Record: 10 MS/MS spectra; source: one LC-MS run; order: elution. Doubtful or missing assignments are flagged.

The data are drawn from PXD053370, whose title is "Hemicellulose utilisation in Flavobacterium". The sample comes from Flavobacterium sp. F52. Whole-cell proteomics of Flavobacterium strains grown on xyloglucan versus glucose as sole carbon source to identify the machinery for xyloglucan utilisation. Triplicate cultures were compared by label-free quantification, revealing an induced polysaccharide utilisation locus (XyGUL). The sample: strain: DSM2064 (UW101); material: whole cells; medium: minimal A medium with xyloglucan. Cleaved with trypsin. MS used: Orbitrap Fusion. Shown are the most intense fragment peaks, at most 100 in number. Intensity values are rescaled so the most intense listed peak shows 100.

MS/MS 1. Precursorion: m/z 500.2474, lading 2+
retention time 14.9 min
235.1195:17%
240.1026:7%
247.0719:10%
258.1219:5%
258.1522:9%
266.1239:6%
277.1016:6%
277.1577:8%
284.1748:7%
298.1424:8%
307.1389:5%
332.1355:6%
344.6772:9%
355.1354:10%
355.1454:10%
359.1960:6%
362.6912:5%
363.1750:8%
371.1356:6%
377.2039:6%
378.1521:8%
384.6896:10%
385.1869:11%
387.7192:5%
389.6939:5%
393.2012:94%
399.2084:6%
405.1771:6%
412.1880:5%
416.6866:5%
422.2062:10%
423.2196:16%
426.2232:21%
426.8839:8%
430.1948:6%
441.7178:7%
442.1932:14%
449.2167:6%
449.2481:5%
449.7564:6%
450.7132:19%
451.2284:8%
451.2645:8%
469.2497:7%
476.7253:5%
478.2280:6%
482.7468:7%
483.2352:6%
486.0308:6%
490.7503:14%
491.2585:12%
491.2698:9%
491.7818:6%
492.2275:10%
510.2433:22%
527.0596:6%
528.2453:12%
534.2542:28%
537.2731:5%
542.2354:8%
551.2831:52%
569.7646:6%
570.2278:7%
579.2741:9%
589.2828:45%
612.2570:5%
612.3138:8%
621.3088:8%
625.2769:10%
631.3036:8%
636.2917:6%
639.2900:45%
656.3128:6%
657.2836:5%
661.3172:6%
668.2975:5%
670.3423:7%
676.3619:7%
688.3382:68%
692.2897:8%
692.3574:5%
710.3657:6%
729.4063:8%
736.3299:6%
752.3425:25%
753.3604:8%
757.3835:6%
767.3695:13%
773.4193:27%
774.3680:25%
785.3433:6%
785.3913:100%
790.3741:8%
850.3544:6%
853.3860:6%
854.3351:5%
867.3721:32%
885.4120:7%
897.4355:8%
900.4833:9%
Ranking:
  VDPHQFEK: 99%
Mods: none; Stretches of unproven order: F6-E7
Identified fragments: y(5) 2+ at 344.68, int PHQ at 363.18, y(6)-NH3 2+ at 384.69, y(6) 2+ at 393.20, int QFE at 405.18, y(3) at 423.22, y(7)-NH3 2+ at 442.19, b(4) at 449.22, y(7) 2+ at 450.71, int PHQF at 510.24, y(4)-NH3 at 534.25, int HQFE at 542.24, y(4) at 551.28, int PHQFE at 639.29, y(5)-H2O at 670.34, y(5) at 688.34, y(6)-H2O at 767.37, y(6) at 785.39, b(7) at 853.39

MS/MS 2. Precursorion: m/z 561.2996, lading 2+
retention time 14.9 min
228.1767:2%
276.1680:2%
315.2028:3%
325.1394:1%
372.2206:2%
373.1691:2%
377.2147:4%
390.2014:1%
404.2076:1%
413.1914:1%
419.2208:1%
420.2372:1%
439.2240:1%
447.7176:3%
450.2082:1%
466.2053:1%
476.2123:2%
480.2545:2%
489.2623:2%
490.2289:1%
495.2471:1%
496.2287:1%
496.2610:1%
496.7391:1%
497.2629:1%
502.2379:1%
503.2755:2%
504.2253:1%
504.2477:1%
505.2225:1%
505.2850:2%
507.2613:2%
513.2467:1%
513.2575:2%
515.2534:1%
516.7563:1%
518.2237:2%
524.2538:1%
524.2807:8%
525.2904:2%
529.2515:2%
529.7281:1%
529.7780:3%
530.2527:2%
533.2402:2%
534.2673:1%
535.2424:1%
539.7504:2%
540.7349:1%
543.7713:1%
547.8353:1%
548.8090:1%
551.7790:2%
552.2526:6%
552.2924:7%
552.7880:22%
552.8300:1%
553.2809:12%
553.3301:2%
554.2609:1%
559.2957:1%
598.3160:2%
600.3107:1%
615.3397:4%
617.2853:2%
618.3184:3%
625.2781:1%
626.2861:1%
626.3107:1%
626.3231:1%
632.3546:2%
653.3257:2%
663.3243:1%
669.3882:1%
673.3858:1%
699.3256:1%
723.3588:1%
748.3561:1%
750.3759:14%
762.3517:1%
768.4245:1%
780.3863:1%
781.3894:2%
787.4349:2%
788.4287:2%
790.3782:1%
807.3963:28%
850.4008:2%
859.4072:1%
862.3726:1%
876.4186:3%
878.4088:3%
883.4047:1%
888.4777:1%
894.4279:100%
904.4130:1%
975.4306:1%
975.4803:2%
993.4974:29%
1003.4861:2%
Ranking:
  KVSGPEFTTR: 99%
Mods: none; Stretches of unproven order: T9-R10
Identified fragments: y(2) at 276.17, b(3) at 315.20, b(4) at 372.22, y(3) at 377.21, y(7) 2+ at 404.21, y(8) 2+ at 447.72, y(9) 2+ at 497.26, y(4)-NH3 at 507.26, y(4) at 524.28, precursor-H2O 2+ at 552.29, precursor-NH3 2+ at 552.79, b(6) at 598.32, y(5) at 653.33, y(6) at 750.38, y(7)-NH3 at 790.38, y(7) at 807.40, y(8)-H2O at 876.42, y(8) at 894.43, y(9)-H2O at 975.48, y(9) at 993.50

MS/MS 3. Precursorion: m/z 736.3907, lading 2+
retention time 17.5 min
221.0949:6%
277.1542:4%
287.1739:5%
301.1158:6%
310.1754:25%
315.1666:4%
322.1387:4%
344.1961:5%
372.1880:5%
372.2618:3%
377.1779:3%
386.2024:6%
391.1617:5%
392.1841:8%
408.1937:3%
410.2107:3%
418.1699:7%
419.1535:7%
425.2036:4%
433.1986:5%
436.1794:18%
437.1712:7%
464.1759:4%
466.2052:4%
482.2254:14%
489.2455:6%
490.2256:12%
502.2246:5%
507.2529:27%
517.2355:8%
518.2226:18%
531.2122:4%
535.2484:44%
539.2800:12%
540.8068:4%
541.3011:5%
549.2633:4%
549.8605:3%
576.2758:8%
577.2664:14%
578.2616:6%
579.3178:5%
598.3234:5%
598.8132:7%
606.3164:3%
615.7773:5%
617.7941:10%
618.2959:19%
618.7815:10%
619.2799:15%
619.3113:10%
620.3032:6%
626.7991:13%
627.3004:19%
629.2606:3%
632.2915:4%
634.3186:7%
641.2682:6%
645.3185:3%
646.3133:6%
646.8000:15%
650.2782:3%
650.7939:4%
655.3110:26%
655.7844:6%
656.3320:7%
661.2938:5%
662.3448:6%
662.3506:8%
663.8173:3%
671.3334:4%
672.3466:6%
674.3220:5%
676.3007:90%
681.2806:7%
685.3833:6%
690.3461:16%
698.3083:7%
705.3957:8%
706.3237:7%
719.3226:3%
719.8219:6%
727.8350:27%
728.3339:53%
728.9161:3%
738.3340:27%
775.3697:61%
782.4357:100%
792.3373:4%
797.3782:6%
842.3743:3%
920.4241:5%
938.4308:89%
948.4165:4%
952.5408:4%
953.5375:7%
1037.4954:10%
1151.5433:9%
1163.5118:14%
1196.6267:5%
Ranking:
  YIDQGIPPTDKPK: 90%
Mods: none; Stretches of unproven order: Y1-I2, P8-D10, K11-K13
Identified fragments: b(2) at 277.15, y(3) at 372.26, b(3) at 392.18, b(4)-H2O at 502.22, y(10) 2+ at 540.81, a(5) at 549.26, b(5) at 577.27, y(11) 2+ at 598.32, a(6) at 662.35, b(6)-H2O at 672.35, y(6) at 685.38, b(6) at 690.35, y(7) at 782.44, y(9) at 952.54
Likely also present: YGTNVYVGHGDYK, charge 2, m/z 736.84; its peaks: y(2) at 310.18, b(3) at 322.14, y(3) at 425.20, y(4) at 482.23, b(5) at 535.25, y(5) at 619.28, y(6) at 676.30, y(7) at 775.37, b(7) at 797.38, y(10) at 1151.54, b(11) at 1163.51

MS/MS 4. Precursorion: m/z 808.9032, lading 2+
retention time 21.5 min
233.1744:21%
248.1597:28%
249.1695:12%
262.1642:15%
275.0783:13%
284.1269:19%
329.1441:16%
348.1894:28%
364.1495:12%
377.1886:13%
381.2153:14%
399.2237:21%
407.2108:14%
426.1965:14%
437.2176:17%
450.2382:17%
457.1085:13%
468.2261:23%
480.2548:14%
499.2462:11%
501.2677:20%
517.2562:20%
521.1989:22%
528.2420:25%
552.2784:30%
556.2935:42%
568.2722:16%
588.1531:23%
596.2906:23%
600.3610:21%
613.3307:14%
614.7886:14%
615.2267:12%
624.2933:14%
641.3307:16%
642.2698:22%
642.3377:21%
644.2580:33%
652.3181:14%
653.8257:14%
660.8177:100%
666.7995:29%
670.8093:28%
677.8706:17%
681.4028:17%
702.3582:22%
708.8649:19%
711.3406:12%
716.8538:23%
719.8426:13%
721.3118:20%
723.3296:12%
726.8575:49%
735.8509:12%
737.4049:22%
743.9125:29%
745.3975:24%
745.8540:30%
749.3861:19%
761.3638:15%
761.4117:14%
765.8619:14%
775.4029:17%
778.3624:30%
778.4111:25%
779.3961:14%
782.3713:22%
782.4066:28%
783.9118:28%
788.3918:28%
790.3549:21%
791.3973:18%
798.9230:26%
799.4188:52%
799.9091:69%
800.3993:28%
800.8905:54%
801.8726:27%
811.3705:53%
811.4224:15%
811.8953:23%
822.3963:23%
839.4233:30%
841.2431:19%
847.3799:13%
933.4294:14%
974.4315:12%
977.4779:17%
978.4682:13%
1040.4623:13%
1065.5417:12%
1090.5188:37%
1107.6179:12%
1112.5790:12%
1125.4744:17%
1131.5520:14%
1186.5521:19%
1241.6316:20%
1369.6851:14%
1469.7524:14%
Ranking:
  ITDLYATSIDYDVK: 50%
  PSITQNHSLSFSGGGK: 15%
  none of these: 35%
Different peptides fit this precursor.
Identified fragments (first sequence): b(7) at 778.41, precursor-H2O 2+ at 799.91, precursor-NH3 2+ at 800.40, y(7)-NH3 at 822.40, y(7) at 839.42

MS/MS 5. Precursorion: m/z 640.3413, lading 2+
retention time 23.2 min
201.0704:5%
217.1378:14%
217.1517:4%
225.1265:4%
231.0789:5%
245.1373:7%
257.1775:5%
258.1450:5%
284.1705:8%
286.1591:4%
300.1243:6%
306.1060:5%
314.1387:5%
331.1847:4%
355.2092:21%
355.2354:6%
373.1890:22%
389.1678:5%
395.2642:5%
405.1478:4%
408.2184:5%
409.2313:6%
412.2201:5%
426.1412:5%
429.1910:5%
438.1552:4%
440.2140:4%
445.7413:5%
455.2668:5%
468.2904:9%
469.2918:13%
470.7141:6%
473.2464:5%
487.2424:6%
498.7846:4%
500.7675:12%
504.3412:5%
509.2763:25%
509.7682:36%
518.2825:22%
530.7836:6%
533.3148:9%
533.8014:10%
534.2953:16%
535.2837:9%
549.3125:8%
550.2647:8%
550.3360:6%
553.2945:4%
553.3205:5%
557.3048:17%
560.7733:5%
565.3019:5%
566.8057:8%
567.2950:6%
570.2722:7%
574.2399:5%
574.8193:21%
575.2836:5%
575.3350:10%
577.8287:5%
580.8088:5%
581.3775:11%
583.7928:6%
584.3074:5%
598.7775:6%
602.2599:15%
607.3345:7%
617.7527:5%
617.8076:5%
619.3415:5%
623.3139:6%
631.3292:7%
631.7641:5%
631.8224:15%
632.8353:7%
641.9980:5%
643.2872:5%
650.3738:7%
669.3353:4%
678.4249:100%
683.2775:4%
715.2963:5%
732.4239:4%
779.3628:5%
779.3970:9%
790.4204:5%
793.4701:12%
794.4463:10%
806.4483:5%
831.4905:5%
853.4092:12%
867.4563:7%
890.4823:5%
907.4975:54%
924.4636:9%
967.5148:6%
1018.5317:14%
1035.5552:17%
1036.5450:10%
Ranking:
  MLQNDPLLAHK: 99%
Mods: none; Stretches of unproven order: none
Identified fragments: a(2) at 217.14, y(2) at 284.17, y(3) at 355.21, b(3) at 373.19, int PLLA at 395.26, int NDPL at 440.21, y(8)-NH3 2+ at 445.74, y(4) at 468.29, y(9)-H2O 2+ at 509.28, y(9)-NH3 2+ at 509.77, y(9) 2+ at 518.28, b(10) 2+ at 567.30, y(10) 2+ at 574.82, y(5) at 581.38, b(5) at 602.26, precursor-H2O 2+ at 631.33, precursor-NH3 2+ at 631.82, y(6) at 678.42, y(7) at 793.47, y(8)-NH3 at 890.48, y(8) at 907.50, y(9)-NH3 at 1018.53, y(9) at 1035.56

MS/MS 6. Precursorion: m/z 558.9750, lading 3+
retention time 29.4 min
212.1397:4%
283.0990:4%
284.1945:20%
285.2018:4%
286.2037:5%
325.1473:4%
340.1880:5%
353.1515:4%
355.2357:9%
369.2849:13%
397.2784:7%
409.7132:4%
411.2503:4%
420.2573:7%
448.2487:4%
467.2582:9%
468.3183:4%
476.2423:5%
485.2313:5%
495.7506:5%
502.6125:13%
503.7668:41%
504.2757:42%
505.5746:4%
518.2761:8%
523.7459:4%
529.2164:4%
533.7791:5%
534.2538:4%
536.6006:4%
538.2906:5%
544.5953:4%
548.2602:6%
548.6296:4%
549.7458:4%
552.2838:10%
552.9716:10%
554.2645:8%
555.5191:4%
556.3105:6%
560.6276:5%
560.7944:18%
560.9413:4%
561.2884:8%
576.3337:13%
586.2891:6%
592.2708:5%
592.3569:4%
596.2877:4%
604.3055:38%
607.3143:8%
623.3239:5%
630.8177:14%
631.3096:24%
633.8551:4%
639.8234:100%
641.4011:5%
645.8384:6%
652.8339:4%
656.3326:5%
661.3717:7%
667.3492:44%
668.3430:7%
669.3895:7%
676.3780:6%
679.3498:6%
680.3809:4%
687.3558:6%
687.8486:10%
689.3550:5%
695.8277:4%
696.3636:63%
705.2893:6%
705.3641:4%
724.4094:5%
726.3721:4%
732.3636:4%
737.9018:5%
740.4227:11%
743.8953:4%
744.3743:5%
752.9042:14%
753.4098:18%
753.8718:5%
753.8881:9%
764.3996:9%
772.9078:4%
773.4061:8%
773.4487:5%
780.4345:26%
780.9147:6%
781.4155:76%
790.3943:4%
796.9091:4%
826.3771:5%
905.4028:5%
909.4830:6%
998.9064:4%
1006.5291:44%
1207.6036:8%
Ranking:
  IGLLASNPELYSNKR: 99%
Mods: none; Stretches of unproven order: Y11-R15
Identified fragments: b(3) at 284.19, y(2)-H2O at 285.20, int PEL at 340.19, a(4) at 369.28, b(4) at 397.28, b(5) at 468.32, y(8) 2+ at 503.77, precursor-H2O 3+ at 552.97, y(9) 2+ at 560.79, y(10) 2+ at 604.31, y(11)-H2O 2+ at 630.82, y(11)-NH3 2+ at 631.31, y(11) 2+ at 639.82, y(5) at 667.35, b(7) at 669.39, y(12)-H2O 2+ at 687.36, y(12)-NH3 2+ at 687.85, y(12) 2+ at 696.36, y(13)-H2O 2+ at 743.90, y(13) 2+ at 752.90, y(13) 2+ isotope at 753.41, y(14)-NH3 2+ at 772.91, y(14)-NH3 2+ isotope at 773.41, y(6) at 780.43, y(14) 2+ at 781.42, y(7) at 909.48, y(8) at 1006.53, y(10) at 1207.60

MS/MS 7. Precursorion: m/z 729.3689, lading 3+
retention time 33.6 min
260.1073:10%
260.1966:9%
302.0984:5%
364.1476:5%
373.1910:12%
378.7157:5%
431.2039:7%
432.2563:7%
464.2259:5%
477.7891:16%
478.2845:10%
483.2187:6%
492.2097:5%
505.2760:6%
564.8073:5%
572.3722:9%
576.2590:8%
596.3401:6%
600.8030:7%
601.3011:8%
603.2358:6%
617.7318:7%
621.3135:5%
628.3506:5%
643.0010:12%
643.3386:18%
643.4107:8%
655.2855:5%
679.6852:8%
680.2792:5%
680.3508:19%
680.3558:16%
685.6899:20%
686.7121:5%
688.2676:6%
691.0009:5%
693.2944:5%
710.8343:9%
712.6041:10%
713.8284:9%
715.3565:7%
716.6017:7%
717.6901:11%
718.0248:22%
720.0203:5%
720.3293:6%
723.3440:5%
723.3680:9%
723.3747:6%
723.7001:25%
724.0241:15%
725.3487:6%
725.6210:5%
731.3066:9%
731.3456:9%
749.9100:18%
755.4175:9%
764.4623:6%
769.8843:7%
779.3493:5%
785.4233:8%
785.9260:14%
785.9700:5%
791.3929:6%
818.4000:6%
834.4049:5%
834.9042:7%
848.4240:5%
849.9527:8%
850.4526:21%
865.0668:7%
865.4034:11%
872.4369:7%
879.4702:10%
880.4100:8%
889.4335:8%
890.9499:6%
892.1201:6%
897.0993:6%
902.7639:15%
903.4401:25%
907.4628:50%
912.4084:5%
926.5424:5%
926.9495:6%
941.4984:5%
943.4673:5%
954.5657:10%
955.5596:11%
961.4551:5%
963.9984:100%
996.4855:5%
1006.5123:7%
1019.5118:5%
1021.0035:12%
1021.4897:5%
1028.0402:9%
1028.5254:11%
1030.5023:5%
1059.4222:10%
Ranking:
  MQLDEAKDRLPELEEEIK: 99%
Mods: none; Stretches of unproven order: K7-D8, R9-L10, P11-E14, I17-K18
Identified fragments: b(2) at 260.11, y(2) at 260.20, b(3) at 373.19, b(10) 2+ at 600.80, b(10) 2+ isotope at 601.30, y(10) 2+ at 628.35, y(17) 3+ at 685.69, precursor-H2O 3+ at 723.37, precursor-NH3 3+ at 723.70, y(12) 2+ at 749.91, y(13) 2+ at 785.42, y(13) 2+ isotope at 785.93, b(14) 2+ at 834.90, y(14) 2+ at 849.95, y(7)-NH3 at 872.44, y(15) 2+ at 907.46, y(16) 2+ at 964.00, y(17)-NH3 2+ at 1019.51, y(17) 2+ at 1028.04

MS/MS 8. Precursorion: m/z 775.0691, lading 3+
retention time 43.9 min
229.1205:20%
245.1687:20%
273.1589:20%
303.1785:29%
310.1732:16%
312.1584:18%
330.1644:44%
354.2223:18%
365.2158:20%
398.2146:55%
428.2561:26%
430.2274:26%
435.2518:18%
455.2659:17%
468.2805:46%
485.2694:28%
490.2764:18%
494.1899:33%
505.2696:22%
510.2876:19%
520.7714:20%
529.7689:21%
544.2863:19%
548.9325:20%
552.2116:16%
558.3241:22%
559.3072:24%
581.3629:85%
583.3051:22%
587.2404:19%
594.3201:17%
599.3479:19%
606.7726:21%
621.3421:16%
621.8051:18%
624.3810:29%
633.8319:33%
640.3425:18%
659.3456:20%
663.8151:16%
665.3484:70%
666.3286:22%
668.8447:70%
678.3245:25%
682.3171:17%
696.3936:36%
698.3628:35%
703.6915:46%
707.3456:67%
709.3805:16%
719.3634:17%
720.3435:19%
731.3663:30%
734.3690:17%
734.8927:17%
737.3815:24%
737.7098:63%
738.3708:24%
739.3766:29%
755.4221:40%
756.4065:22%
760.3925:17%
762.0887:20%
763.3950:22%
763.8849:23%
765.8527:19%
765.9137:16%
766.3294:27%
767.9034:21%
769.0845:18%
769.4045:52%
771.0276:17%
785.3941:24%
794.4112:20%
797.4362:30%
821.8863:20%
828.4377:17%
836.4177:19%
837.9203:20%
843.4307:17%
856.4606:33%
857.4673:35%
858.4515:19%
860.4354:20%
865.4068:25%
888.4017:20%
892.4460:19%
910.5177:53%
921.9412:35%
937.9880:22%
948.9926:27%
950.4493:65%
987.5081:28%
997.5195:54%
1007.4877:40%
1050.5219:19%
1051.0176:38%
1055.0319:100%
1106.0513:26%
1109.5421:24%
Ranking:
  ITDPIEKIPEEAMTMILHGGK: 99%
Mods: none; Stretches of unproven order: I1-T2, E6-K7, P9-E11, H18-K21
Identified fragments: b(3)-H2O at 312.16, b(3) at 330.16, y(4) at 398.21, int PIEK at 468.28, y(10)-H2O 2+ at 520.77, y(10) 2+ at 529.77, int PIEKI at 581.36, y(6) at 624.38, y(18) 3+ at 665.35, b(12) 2+ at 668.84, y(19) 3+ at 703.69, y(13) 2+ at 707.35, b(13) 2+ at 734.37, y(7) at 755.42, y(14) 2+ at 763.88, precursor-NH3 3+ at 769.40, b(7) at 797.44, y(8) at 856.46, y(8) isotope at 857.47, y(16) 2+ at 892.45, b(8) at 910.52, y(17) 2+ at 948.99, y(9) at 987.51, y(18) 2+ at 997.52, y(19) 2+ at 1055.03

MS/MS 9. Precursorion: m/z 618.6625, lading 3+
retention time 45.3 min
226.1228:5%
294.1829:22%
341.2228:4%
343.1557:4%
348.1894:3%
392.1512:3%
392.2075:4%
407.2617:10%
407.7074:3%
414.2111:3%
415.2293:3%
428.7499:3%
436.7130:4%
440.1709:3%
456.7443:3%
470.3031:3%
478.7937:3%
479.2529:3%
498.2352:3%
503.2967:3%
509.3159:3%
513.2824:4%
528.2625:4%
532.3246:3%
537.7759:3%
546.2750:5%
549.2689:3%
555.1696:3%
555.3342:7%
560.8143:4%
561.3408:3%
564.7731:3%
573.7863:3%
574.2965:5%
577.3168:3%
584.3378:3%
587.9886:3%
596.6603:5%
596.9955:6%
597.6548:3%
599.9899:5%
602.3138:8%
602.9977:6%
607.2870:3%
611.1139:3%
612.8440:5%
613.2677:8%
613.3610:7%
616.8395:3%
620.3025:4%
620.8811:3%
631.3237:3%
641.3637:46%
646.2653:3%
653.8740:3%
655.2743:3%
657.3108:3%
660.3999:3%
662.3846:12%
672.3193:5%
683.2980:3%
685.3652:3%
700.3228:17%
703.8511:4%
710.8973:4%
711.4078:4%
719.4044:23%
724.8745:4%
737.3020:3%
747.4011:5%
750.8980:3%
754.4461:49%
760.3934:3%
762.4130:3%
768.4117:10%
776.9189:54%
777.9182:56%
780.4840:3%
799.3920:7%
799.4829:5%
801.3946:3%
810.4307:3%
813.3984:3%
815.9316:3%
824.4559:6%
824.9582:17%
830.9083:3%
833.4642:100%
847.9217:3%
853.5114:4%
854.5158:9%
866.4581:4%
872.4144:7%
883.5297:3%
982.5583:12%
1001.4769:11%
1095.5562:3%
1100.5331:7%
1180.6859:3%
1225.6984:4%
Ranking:
  GMLDNVNKEVISFLFK: 99%
Mods: none; Stretches of unproven order: G1-M2, N7-K8, S12-F13, F15-K16
Identified fragments: y(2) at 294.18, int ISF at 348.19, y(3) at 407.26, b(8) 2+ at 436.71, y(10) 2+ at 612.84, b(6)-NH3 at 613.27, y(5) at 641.36, y(11)-NH3 2+ at 653.87, y(11) 2+ at 662.38, y(12)-NH3 2+ at 710.90, y(12) 2+ at 719.40, y(6) at 754.45, y(13)-NH3 2+ at 768.41, y(13) 2+ at 776.92, y(14)-H2O 2+ at 824.46, y(14)-NH3 2+ at 824.96, y(14) 2+ at 833.46, y(7) at 853.51, b(8) at 872.41, y(8) at 982.56, b(9) at 1001.48, b(10) at 1100.53

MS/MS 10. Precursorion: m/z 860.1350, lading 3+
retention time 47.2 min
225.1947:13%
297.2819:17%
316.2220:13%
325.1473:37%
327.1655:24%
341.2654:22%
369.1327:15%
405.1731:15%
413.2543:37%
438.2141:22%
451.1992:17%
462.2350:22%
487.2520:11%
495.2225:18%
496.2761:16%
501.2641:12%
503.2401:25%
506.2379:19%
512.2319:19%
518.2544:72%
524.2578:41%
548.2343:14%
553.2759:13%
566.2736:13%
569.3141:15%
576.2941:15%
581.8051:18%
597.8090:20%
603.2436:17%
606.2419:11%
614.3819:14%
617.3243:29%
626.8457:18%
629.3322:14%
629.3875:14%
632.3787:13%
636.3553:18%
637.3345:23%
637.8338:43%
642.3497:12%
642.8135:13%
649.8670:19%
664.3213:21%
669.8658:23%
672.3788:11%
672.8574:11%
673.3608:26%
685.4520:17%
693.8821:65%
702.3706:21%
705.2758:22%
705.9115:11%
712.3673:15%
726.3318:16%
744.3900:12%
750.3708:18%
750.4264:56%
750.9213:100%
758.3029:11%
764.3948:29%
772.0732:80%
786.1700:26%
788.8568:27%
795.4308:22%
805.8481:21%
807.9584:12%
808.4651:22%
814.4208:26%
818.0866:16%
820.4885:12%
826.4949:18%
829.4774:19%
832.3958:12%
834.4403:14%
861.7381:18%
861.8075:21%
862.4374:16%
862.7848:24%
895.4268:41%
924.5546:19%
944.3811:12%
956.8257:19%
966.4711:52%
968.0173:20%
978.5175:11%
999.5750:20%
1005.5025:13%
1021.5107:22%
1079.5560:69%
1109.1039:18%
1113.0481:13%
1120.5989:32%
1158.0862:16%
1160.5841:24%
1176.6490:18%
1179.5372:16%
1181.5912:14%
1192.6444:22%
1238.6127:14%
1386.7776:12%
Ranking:
  LIIPTQYGITTNAIIAMFVQQDK: 90%
Mods: none; Stretches of unproven order: L1-Y7, G8-I9, T10-A13, Q20-K23
Identified fragments: y(4) at 518.25, y(5) at 617.32, y(6) at 764.39, b(7) at 829.48, y(7) at 895.43, y(8) at 966.47, b(9) at 999.58, y(9) at 1079.56, y(10) at 1192.64, b(13) at 1386.78